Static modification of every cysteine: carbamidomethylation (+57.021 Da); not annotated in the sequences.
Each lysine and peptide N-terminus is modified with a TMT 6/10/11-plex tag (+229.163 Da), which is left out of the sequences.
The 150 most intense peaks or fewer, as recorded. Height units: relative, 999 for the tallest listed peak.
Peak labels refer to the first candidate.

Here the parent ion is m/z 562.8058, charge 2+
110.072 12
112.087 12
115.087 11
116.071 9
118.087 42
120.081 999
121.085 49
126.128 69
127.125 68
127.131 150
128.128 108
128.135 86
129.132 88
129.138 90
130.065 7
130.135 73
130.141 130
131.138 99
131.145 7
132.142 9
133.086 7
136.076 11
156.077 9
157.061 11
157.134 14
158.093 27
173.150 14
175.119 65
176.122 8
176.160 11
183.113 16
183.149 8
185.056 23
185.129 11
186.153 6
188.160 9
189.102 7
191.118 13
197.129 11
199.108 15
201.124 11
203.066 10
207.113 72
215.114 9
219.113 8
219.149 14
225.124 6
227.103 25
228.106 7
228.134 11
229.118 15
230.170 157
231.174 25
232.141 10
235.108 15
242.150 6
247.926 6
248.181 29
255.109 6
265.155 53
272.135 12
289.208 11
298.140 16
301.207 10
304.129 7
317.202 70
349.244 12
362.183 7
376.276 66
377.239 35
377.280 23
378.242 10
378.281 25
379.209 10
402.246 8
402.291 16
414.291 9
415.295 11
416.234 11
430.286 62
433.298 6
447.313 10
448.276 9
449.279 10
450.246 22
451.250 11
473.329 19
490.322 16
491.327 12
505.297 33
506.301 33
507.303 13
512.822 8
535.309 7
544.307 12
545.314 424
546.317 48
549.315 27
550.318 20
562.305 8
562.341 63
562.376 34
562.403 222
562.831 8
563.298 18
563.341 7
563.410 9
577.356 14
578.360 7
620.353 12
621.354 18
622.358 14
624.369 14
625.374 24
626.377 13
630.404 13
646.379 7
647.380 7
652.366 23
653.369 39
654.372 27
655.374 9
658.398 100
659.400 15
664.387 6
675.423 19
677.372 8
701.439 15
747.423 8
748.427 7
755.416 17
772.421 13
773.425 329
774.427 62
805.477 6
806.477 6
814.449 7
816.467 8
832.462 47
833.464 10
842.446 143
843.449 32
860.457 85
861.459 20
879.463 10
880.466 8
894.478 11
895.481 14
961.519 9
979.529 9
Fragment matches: 120.08 (Imm-F), 545.31 (b3), 773.43 (b5), 230.17 (cleaved tag), 127.13 (reporter), 842.45 (b6-H2O), 130.14 (reporter), 128.13 (reporter), 658.40 (b4), 131.14 (reporter), 129.14 (reporter), 129.13 (reporter), 128.14 (reporter), 860.46 (b6), 130.14 (reporter), 207.11 (SF-CO internal), 317.20 (b1), 126.13 (reporter), 127.13 (reporter), 430.29 (b2), 774.43 (b5 13C), 265.16 (y2), 121.09 (Imm-F 13C), 546.32 (b3 13C), 832.46 (a6), 118.09 (y1), 843.45 (b6-H2O 13C), 231.17 (cleaved tag 13C), 185.06 (DS-H2O internal), 861.46 (b6 13C), 755.42 (b5-H2O), 402.29 (a2), 659.40 (b4 13C), 229.12 (LD internal), 235.11 (SF internal), 630.40 (a4), 201.12 (LD-CO internal), 289.21 (a1), 833.46 (a6 13C), 203.07 (DS internal), 132.14 (reporter 13C), 131.15 (reporter)
Best hit: SLDLDSFV (99%)
Chemical formula: C48[13C]4H82N9[15N]O17
Calculated monoisotopic mass: 1123.5964 Da
Matched intensity: 69%
Cleavages seen: 7 of 7
Source protein: Uncharacterized protein (Synpcc7942_0114, Q31S23)
Location: 116-123
Probable second peptide in the scan: FAGFPEAIAFLNR (3+, m/z 561.31): 175.12 (y1), 402.25 (y3), 448.28 (b2), 505.30 (b3), 549.32 (y4), 620.35 (y5), 652.37 (b4)

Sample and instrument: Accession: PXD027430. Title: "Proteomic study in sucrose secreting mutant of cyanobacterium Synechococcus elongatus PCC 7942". Sample: Synechococcus elongatus PCC 7942 = FACHB-805. The digest was prepared with trypsin. Acquisition instrument: Q Exactive HF.